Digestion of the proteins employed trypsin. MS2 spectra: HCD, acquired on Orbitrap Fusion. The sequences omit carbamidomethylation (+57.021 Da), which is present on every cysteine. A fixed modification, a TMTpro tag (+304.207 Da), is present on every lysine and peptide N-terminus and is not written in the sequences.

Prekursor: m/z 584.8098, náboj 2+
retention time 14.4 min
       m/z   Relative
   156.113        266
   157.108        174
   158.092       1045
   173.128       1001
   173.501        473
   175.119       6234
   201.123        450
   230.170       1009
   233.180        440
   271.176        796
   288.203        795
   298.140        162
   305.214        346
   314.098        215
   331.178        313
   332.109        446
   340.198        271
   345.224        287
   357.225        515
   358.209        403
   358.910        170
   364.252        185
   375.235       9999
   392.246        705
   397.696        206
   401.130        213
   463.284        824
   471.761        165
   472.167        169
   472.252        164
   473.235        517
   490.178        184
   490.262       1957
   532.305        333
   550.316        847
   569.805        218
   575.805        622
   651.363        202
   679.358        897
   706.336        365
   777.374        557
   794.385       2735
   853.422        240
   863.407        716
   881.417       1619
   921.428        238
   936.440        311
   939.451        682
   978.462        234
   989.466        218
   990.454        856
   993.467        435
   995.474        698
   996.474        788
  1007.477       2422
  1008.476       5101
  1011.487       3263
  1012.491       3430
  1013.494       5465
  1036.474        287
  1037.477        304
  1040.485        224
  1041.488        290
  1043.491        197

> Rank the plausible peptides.
SASEDSIR
Certainty: 99%
Other contenders: n/a

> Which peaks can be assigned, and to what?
[(375.235, "y3"), (175.119, "y1"), (794.385, "b5"), (490.262, "y4"), (881.417, "b6"), (158.092, "y1-17"), (173.128, "int. SI-28"), (679.358, "b4"), (550.316, "b3"), (463.284, "b2"), (271.176, "y2-17"), (288.203, "y2"), (863.407, "b6-18"), (392.246, "b1"), (575.805, "p-18^2+"), (777.374, "y7"), (473.235, "y4-17"), (357.225, "y3-18"), (201.123, "int. SI"), (332.109, "int. SED"), (358.209, "y3-17"), (706.336, "y6"), (305.214, "intact tag"), (532.305, "b3-18"), (853.422, "a6"), (314.098, "int. SED-18"), (651.363, "a4"), (364.252, "a1"), (157.108, "y1-18"), (472.252, "y4-18")]

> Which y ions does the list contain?
y1, y2, y3, y4, y6 and y7.

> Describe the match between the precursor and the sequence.
m/z calculated: 584.8101. Resulting error: -0.5 ppm.